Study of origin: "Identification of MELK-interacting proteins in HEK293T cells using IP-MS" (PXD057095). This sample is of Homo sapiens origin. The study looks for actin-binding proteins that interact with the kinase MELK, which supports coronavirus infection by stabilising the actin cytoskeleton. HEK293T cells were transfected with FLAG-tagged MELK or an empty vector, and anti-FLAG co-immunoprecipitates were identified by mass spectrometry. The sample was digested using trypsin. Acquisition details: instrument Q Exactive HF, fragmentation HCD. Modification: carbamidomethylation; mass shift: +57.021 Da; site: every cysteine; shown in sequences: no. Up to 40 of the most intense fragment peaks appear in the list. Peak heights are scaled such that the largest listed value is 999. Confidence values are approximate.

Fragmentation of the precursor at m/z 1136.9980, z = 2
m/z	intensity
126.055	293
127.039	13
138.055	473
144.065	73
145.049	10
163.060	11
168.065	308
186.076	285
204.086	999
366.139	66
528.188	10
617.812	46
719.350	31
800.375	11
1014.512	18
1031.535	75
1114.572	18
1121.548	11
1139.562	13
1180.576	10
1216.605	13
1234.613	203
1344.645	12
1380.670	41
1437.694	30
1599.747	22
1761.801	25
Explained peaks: none made
Candidate peptides: none found
Observed mass: 2271.981 Da